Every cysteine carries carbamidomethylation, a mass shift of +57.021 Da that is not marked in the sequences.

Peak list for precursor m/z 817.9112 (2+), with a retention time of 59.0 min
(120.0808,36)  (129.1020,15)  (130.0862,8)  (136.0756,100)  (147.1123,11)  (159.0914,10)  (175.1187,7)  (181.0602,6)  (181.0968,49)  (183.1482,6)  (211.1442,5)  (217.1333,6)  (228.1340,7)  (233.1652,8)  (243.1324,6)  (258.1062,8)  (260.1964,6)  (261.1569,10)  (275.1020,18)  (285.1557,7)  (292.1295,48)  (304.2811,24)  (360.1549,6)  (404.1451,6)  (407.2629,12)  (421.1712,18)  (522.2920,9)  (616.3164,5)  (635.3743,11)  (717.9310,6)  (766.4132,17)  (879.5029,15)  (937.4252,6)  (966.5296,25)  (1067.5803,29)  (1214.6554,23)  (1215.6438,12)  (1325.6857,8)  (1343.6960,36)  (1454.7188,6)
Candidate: YQEFTSLMLDFLK (99%)
Elemental formula: C77H115N15O22S
Theoretical neutral mass: 1633.8062 Da
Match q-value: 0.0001
Taxon: Toxoplasma gondii
Observed mass: 1633.808 Da
Order not shown by the fragments: Y1-Q2
What each peak is:
(120.0808,36)(immonium F)  (129.1020,15)(y1-H2O)  (130.0862,8)(y1-NH3)  (136.0756,100)(immonium Y)  (147.1123,11)(y1)  (159.0914,10)(n/a)  (175.1187,7)(n/a)  (181.0602,6)(n/a)  (181.0968,49)(n/a)  (183.1482,6)(n/a)  (211.1442,5)(n/a)  (217.1333,6)(n/a)  (228.1340,7)(n/a)  (233.1652,8)(int FL-CO)  (243.1324,6)(n/a)  (258.1062,8)(int QE)  (260.1964,6)(y2)  (261.1569,10)(int FL)  (275.1020,18)(b2-NH3)  (285.1557,7)(n/a)  (292.1295,48)(b2)  (304.2811,24)(n/a)  (360.1549,6)(n/a)  (404.1451,6)(b3-NH3)  (407.2629,12)(y3)  (421.1712,18)(b3)  (522.2920,9)(y4)  (616.3164,5)(n/a)  (635.3743,11)(y5)  (717.9310,6)(n/a)  (766.4132,17)(y6)  (879.5029,15)(y7)  (937.4252,6)(n/a)  (966.5296,25)(y8)  (1067.5803,29)(y9)  (1214.6554,23)(y10)  (1215.6438,12)(n/a)  (1325.6857,8)(y11-H2O)  (1343.6960,36)(y11)  (1454.7188,6)(y12-NH3)

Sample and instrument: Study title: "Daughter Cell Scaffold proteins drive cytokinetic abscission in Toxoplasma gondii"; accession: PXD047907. In terms of species, the sample is from Toxoplasma gondii GT1. Tachyzoite lysates immunoprecipitated with anti-HA (Protein A beads); inputs urea/trypsin digested, IPs digested with iST kit (Trypsin/LysC); nanoLC C18 90 min gradient on Q Exactive HF, DDA top20 HCD. Conditions of this sample: material: tachyzoites. Proteins were subjected to digestion with trypsin.